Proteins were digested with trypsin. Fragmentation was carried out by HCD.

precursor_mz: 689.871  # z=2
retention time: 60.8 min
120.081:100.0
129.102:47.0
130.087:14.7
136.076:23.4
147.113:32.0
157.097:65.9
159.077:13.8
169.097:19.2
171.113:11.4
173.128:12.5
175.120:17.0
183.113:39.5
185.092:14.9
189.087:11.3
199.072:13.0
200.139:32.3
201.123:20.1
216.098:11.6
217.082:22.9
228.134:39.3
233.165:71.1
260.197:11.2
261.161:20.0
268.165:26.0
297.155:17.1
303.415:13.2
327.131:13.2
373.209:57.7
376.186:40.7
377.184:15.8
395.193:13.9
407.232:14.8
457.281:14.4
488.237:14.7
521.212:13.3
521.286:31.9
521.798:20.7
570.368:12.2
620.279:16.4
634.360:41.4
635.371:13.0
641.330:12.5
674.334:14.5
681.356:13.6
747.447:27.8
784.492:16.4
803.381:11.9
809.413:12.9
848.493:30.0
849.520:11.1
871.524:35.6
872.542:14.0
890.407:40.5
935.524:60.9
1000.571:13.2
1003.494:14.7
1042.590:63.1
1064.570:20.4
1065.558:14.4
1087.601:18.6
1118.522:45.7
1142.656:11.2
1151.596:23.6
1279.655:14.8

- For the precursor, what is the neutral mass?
  Applying (m/z − 1.00728) × 2 yields 1377.727 Da.

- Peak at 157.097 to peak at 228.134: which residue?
  Gap 71.037: alanine (A), residue mass 71.037.

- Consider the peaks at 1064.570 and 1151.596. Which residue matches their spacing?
  They sit 87.026 apart, and that matches serine (S) (residue mass 87.032).

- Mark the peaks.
  y1 at 147.11; y2 at 260.20; y3 at 407.23; y5 at 634.36; y6 at 747.45; y7 at 848.49; y8 at 935.52; y9 at 1064.57; y10 at 1151.60; y12 at 1279.66; b2 at 157.10; b3 at 228.13; y1-NH3 at 130.09; y4-CH4SO at 457.28; y7-CH4SO at 784.49; y8-CH4SO at 871.52; y9-CH4SO at 1000.57; y10-CH4SO at 1087.60; b4-H2O at 297.16; a2 at 129.10; a3 at 200.14; parent-NH3^2+ at 681.36; int. GAS at 216.10

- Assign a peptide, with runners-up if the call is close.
  VGASESTLLNM[+15.9949]LK (prob. 90%)

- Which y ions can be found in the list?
  y1, y2, y3, y5, y6, y7, y8, y9, y10 and y12.